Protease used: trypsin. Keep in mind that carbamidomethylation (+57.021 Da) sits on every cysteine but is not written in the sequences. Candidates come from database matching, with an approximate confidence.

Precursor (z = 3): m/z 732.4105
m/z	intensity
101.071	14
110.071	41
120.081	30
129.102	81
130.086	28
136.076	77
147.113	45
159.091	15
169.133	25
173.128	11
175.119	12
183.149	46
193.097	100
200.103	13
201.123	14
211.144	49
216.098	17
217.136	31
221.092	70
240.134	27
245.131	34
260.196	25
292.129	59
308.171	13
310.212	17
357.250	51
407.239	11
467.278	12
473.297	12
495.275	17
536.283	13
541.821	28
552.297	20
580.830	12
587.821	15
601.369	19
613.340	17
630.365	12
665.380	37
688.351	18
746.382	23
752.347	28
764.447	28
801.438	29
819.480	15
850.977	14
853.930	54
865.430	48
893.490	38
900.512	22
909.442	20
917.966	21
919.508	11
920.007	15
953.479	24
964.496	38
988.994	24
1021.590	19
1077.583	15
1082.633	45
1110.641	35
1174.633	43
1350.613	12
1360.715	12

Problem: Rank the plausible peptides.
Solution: LMIHGLVEKPIVLTM[Oxidation]DELK
Reliability: 99%

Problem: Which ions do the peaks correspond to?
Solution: 110.071 -> immonium H | 129.102 -> y1-H2O | 130.086 -> y1-NH3 | 147.113 -> y1 | 217.136 -> a2 | 245.131 -> b2 | 260.196 -> y2 | 308.171 -> int. IHG | 310.212 -> int. PIV | 407.239 -> int. HGLV | 467.278 -> a4 | 495.275 -> b4 | 552.297 -> b5 | 587.821 -> y10++ | 613.340 -> y16+++ | 665.380 -> b6 | 688.351 -> y6-CH4SO | 752.347 -> y6 | 764.447 -> b7 | 801.438 -> y7-CH4SO | 850.977 -> y15++ | 865.430 -> y7 | 893.490 -> b8 | 919.508 -> y16++ | 920.007 -> y16++ M+1 | 964.496 -> y8 | 1021.590 -> b9 | 1077.583 -> y9 | 1110.641 -> y10-CH4SO | 1174.633 -> y10